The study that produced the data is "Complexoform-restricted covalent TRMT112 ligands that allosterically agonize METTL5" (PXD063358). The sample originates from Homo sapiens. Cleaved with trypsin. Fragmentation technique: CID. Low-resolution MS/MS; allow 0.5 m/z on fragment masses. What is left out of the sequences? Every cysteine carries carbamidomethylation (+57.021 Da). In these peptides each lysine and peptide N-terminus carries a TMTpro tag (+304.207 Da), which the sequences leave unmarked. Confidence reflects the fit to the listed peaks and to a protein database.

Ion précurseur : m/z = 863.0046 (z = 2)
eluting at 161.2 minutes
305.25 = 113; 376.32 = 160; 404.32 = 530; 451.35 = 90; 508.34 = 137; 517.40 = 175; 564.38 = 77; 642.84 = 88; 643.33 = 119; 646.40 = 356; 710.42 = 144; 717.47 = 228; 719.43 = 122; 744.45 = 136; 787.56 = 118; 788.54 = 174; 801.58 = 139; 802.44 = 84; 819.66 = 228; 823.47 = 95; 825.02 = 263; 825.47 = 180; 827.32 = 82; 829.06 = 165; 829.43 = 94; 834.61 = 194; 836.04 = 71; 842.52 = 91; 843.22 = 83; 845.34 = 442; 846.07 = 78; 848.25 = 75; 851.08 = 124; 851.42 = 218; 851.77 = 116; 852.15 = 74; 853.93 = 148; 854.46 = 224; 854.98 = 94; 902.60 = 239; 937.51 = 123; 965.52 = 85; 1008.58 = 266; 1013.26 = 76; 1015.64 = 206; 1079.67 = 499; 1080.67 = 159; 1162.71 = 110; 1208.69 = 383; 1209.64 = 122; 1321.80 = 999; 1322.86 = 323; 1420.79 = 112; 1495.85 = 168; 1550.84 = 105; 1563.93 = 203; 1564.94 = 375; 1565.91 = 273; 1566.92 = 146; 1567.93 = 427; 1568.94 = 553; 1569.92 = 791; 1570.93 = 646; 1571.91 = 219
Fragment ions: 376.32 a_1; 404.32 b_1; 517.40 b_2; 646.40 b_3; 710.42 y_5; 717.47 b_4; 788.54 b_5; 823.47 y_6; 853.93 parent-H2O 2+; 902.60 b_6; 937.51 y_7; 1008.58 y_8; 1015.64 b_7; 1079.67 y_9; 1080.67 y_9 13C; 1162.71 b_8; 1208.69 y_10; 1209.64 y_10 13C; 1321.80 y_11; 1322.86 y_11 13C; 1420.79 b_10-NH3; 1550.84 b_11
Ranked matches: {"VLEAANLFQFLR": "99%"}
Mods: only the fixed ones
Chemical formula: C75[13C]7H130N18[15N]2O20
Calculated monoisotopic mass: 1723.9946 Da
Mass error: +0.0 ppm
Bond coverage: 9 of 11
Taxon: Homo sapiens
Precursor neutral mass: 1723.995 Da
Order not fixed by the main ion series: Q9-L11